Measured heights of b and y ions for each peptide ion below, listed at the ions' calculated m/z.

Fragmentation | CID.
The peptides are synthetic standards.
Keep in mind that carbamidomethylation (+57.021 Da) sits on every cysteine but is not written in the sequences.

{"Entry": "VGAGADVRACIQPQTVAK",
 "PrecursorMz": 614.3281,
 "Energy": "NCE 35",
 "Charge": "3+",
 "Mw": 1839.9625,
 "x": [228.13, 285.16, 322.19, 356.19, 386.22, 418.27, 442.76, 471.22, 479.23, 522.78, 535.77, 546.32, 558.30, 570.29, 599.80, 636.35, 643.38, 685.88, 712.36, 726.39, 743.40, 762.88, 771.44, 778.91, 797.43, 807.43, 812.42, 842.94, 847.94, 871.45, 884.52, 957.46, 1070.54, 1198.60],
 "intensity": [3, 2, 3, 5, 1, 1, 2, 5, 6, 5, 7, 2, 2, 5, 23, 12, 30, 47, 2, 3, 58, 1, 6, 31, 2, 88, 6, 72, 3, 100, 4, 2, 1, 1],
 "ann": ["b3", "b4", "y6 2+", "b5", "y7 2+", "y4", "y8 2+", "b6", "b10 2+", "y9 2+", "b11 2+", "y5", "y10 2+", "b7", "b12 2+", "y11 2+", "y6", "y12 2+", "b14 2+", "b8", "y13 2+", "b15 2+", "y7", "y14 2+", "b9", "y15 2+", "b16 2+", "y16 2+", "b17 2+", "y17 2+", "y8", "b10", "b11", "b12"]}

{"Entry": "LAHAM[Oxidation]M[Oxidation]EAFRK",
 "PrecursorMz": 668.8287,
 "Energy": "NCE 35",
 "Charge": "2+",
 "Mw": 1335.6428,
 "x": [322.19, 393.22, 521.32, 576.77, 595.78, 612.29, 650.36, 816.34, 944.43, 1015.47],
 "intensity": [18, 9, 9, 100, 55, 18, 27, 9, 18, 27],
 "ann": ["b3", "b4", "y4", "y9 2+", "b10 2+", "y10 2+", "y5", "b7", "y7", "y8"]}

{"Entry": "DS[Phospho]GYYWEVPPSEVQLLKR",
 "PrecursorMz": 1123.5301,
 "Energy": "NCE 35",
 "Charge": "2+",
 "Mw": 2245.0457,
 "x": [583.85, 657.44, 756.51, 790.94, 872.48, 885.55, 954.01, 972.58, 981.30, 982.52, 1036.47, 1066.02, 1069.64, 1080.37, 1166.69, 1265.76, 1394.80, 1580.88],
 "intensity": [2, 2, 4, 3, 4, 2, 4, 1, 3, 65, 2, 25, 4, 7, 100, 9, 5, 2],
 "ann": ["y10 2+", "y5", "y6", "y13 2+", "y14 2+", "y7", "y15 2+", "y8", "b7", "y16 2+", "b17 2+", "y17 2+", "y9", "b8", "y10", "y11", "y12", "y13"]}

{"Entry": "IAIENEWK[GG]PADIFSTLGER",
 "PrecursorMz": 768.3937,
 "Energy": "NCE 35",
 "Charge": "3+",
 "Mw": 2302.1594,
 "x": [298.21, 304.16, 361.18, 405.21, 427.26, 461.75, 474.27, 541.30, 549.78, 575.31, 598.31, 603.31, 633.83, 662.35, 670.34, 691.34, 724.38, 747.88, 809.42, 817.42, 821.42, 856.42, 864.93, 881.94, 915.46, 922.50, 938.96, 972.00, 1000.51, 1003.48, 1037.53, 1060.03, 1065.03, 1095.54, 1098.56, 1108.56, 1205.62, 1266.65, 1381.67, 1494.76],
 "intensity": [3, 3, 32, 2, 5, 2, 18, 9, 10, 25, 3, 100, 8, 71, 11, 24, 52, 29, 95, 17, 10, 31, 9, 9, 6, 15, 13, 13, 6, 35, 18, 18, 3, 9, 56, 4, 32, 1, 2, 1],
 "ann": ["b3", "y2", "y3", "y7 2+", "b4", "y8 2+", "y4", "b5", "b8 2+", "y5", "b9 2+", "y11 2+", "b10 2+", "y6", "b6", "b11 2+", "y12 2+", "b12 2+", "y7", "y13 2+", "b13 2+", "b7", "b14 2+", "y14 2+", "b15 2+", "y8", "y15 2+", "b16 2+", "b17 2+", "y16 2+", "y9", "y17 2+", "b18 2+", "y18 2+", "b8", "y10", "y11", "b10", "b11", "b12"]}

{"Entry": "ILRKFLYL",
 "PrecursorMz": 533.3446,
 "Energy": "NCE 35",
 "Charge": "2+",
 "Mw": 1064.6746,
 "x": [227.18, 295.17, 383.28, 386.27, 408.25, 420.26, 467.80, 476.80, 511.37, 658.44, 683.41, 771.52, 839.51, 934.59, 952.60],
 "intensity": [3, 23, 4, 6, 1, 4, 100, 45, 12, 13, 3, 43, 5, 5, 2],
 "ann": ["b2", "y2", "b3", "b6 2+", "y3", "y6 2+", "b7 2+", "y7 2+", "b4", "b5", "y5", "b6", "y6", "b7", "y7"]}

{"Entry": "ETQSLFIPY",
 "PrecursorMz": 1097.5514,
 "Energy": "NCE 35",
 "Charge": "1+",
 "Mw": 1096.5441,
 "x": [559.27, 706.34, 819.42, 916.48],
 "intensity": [3, 14, 100, 2],
 "ann": ["b5", "b6", "b7", "b8"]}

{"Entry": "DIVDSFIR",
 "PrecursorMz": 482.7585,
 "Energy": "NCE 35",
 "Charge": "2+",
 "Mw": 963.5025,
 "x": [175.12, 229.12, 288.20, 328.19, 368.70, 435.27, 443.21, 522.30, 530.25, 637.33, 677.31, 736.40, 790.40],
 "intensity": [3, 38, 3, 14, 5, 4, 3, 5, 3, 35, 2, 100, 4],
 "ann": ["y1", "b2", "y2", "b3", "y6 2+", "y3", "b4", "y4", "b5", "y5", "b6", "y6", "b7"]}

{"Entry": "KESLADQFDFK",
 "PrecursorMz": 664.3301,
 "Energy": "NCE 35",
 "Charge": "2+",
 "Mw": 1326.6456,
 "x": [258.14, 294.18, 345.18, 409.21, 458.26, 529.30, 556.28, 600.28, 644.33, 684.34, 772.38, 799.36, 870.40, 919.45, 983.48, 1034.48, 1070.52, 1181.55, 1199.56],
 "intensity": [5, 45, 1, 4, 3, 5, 5, 1, 30, 24, 3, 14, 22, 4, 8, 100, 40, 18, 35],
 "ann": ["b2", "y2", "b3", "y3", "b4", "b5", "y4", "y10 2+", "b6", "y5", "b7", "y6", "y7", "b8", "y8", "b9", "y9", "b10", "y10"]}

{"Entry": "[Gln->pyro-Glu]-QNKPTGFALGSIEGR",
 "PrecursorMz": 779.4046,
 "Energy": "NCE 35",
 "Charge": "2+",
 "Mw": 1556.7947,
 "x": [226.08, 232.14, 354.18, 361.18, 451.23, 474.27, 475.26, 552.28, 561.30, 602.82, 609.30, 618.32, 666.87, 731.40, 756.37, 802.44, 827.40, 940.49, 949.51, 997.51, 1006.53, 1084.54, 1107.58, 1197.63, 1204.63, 1326.67, 1383.69],
 "intensity": [4, 7, 4, 6, 3, 8, 2, 6, 12, 13, 4, 66, 17, 41, 11, 58, 7, 14, 22, 2, 44, 2, 15, 2, 100, 10, 1],
 "ann": ["b2", "y2", "b3", "y3", "b4", "y4", "y9 2+", "b5", "y5", "y12 2+", "b6", "y6", "y13 2+", "y7", "b7", "y8", "b8", "b9", "y9", "b10", "y10", "b11", "y11", "b12", "y12", "b13", "b14"]}

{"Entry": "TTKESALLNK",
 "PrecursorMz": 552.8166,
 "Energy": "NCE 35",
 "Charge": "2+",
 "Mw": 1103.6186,
 "x": [203.10, 261.16, 274.14, 309.66, 323.20, 331.20, 366.20, 374.24, 387.72, 422.74, 451.77, 460.24, 479.76, 487.32, 502.29, 547.27, 558.36, 618.31, 645.39, 731.39, 774.44, 844.48, 958.52],
 "intensity": [3, 45, 1, 1, 1, 3, 2, 37, 3, 4, 11, 24, 5, 24, 6, 6, 13, 15, 79, 58, 38, 95, 100],
 "ann": ["b2", "y2", "b5 2+", "b6 2+", "y6 2+", "b3", "b7 2+", "y3", "y7 2+", "b8 2+", "y8 2+", "b4", "b9 2+", "y4", "y9 2+", "b5", "y5", "b6", "y6", "b7", "y7", "b8", "b9"]}

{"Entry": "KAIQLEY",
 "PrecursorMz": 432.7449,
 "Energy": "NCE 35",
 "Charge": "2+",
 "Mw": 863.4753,
 "x": [182.08, 200.14, 311.12, 313.22, 342.21, 424.21, 441.28, 552.27, 554.37, 665.35, 683.41],
 "intensity": [48, 1, 7, 9, 10, 47, 8, 9, 16, 2, 100],
 "ann": ["y1", "b2", "y2", "b3", "b6 2+", "y3", "b4", "y4", "b5", "y5", "b6"]}